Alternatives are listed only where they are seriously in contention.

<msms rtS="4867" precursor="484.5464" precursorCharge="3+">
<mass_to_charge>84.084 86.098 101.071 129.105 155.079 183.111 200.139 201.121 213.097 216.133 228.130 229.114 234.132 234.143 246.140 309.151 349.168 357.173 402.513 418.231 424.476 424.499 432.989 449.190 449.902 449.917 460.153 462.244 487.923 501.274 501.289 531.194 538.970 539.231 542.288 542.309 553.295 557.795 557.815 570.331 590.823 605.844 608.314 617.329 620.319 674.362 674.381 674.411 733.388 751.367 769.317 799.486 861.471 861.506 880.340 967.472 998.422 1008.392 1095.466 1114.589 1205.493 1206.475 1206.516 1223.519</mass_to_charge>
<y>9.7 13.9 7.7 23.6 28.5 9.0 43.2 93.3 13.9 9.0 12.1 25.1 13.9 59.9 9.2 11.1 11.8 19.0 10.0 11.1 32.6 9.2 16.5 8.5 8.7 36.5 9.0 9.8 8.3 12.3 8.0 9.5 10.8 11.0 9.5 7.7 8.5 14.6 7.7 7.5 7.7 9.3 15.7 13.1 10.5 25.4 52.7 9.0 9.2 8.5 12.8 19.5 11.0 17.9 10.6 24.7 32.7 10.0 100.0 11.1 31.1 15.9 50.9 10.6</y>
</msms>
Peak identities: 86.10 = immonium L/I; 101.07 = immonium Q; 201.12 = a2+; 213.10 = y1+; 229.11 = b2+; 357.17 = b3+; 449.19 = y7++; 460.15 = y3+; 531.19 = y4+; 539.23 = y9-H2O++; 769.32 = y6+; 880.34 = y7-NH3+; 998.42 = y8+; 1095.47 = y9+; 1205.49 = y10-H2O+; 1206.52 = y10-NH3+; 1223.52 = y10+
Best hit: DIQPTQTHAC[Carbamidomethyl]SH[Carbamidomethyl]
How sure: fairly confident, 90%
Modifications: carbamidomethylation on C10 and carbamidomethylation on H12
Chemical formula: C58H90N20O22S
Mass error: -5.9 ppm
Share of listed intensity explained: 38%
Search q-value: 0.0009
Taxon: Helicobacter pylori
Measured neutral mass: 1450.617 Da
Stretches of unproven order: D1-I2, T7-H8, C10-S11

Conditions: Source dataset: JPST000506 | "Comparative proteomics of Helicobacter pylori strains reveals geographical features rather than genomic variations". Proteolytic enzyme: trypsin.